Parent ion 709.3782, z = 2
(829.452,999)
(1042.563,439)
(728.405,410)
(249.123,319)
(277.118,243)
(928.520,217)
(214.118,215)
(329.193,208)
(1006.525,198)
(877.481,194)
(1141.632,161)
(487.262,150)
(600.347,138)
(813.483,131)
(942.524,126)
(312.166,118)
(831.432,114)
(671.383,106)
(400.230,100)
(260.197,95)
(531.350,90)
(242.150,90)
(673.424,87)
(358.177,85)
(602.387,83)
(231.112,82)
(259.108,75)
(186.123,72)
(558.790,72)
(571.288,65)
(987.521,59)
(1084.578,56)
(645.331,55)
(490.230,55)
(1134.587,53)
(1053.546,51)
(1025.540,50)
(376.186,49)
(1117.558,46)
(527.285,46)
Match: EFVNVTGALSAPGR, very high, 99%
Calculated mass: 1416.7361 Da
Backbone bonds with an ion: 10 of 13
From protein: DUF1207 domain-containing protein (CT1801, Q8KBI6)
Position in protein: 170-183
Residues whose order the peaks leave open: E1-F2, P12-R14
Annotated peaks:
(829.452,999) y9
(1042.563,439) y11
(728.405,410) y8
(249.123,319) a2
(277.118,243) b2
(928.520,217) y10
(214.118,215) int(VN)
(329.193,208) y3
(1006.525,198) n/a
(877.481,194) n/a
(1141.632,161) y12
(487.262,150) y5
(600.347,138) y6
(813.483,131) n/a
(942.524,126) n/a
(312.166,118) y3-NH3
(831.432,114) n/a
(671.383,106) y7
(400.230,100) y4
(260.197,95) n/a
(531.350,90) n/a
(242.150,90) int(GAL)
(673.424,87) n/a
(358.177,85) b3-H2O
(602.387,83) n/a
(231.112,82) n/a
(259.108,75) b2-H2O
(186.123,72) int(VN-CO)
(558.790,72) n/a
(571.288,65) b5-H2O
(987.521,59) n/a
(1084.578,56) n/a
(645.331,55) n/a
(490.230,55) b4
(1134.587,53) n/a
(1053.546,51) n/a
(1025.540,50) y11-NH3
(376.186,49) b3
(1117.558,46) n/a
(527.285,46) n/a
Apparently also in the isolation window: LGLQEGM[Oxidation]AASAIIK [z=2] - 260.20 -> y2; 531.35 -> y5; 602.39 -> y6; 673.42 -> y7; 877.48 -> y9; 1006.53 -> y10; 1134.59 -> y11

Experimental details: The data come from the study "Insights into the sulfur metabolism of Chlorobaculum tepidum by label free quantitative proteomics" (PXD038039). Sample: Chlorobaculum tepidum TLS. The sample: material: whole cell lysate; time: 40 hours post incubation. Peptides were produced with trypsin as the protease. Fragmentation: HCD.